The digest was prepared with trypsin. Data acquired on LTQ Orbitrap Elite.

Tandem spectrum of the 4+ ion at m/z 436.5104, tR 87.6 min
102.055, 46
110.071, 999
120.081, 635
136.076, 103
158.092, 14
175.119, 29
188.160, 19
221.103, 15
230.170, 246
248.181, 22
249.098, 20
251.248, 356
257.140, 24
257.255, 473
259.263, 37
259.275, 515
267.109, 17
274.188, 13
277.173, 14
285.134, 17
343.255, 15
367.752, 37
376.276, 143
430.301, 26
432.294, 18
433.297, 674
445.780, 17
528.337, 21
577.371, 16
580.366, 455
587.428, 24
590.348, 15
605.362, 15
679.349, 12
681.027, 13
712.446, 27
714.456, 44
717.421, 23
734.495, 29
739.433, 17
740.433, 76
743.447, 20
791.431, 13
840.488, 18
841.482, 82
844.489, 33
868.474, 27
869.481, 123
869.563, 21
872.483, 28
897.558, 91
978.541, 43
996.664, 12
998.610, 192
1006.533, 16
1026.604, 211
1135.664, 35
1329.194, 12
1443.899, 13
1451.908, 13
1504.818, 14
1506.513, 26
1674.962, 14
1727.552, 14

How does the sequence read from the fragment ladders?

The precursor at m/z 436.5104 with charge 4+ has a neutral mass of 1742.012 Da.

y-ion ladder, read starting at the C-terminus, from H2O plus a proton (19.018):
y1 376.276: +357.258 = K(+229.16)
y2 433.297: +57.021 = G
y3 580.366: +147.069 = F
y4 717.421: +137.055 = H
From the final y ion to the full peptide (MH+): 1025.60 = a stretch that the mass alone does not identify

Take a proton (1.007) as the start and read the b series from the N-terminus:
b1 587.428: +586.421 = K(+229.16) with the terminal +229.16
b2 734.495: +147.067 = F
b3 897.558: +163.063 = Y
b4 1026.604: +129.046 = E

The match is (+229.16)-K(+229.16)FYEHFGK(+229.16) (calculated mass 1742.012 Da).

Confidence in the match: 99%
Matched peaks:
y1	376.276
y2	433.297
y3	580.366
y4	717.421
b1	587.428
b2	734.495
b2 2+	367.752
b3	897.558
b4	1026.604
a3	869.563
a4	998.610
int EH-H2O	249.098
int HF-CO	257.140
int EH	267.109
int HF	285.134
imm. E	102.055
imm. H	110.071
imm. F	120.081
imm. Y	136.076
cleaved tag	230.170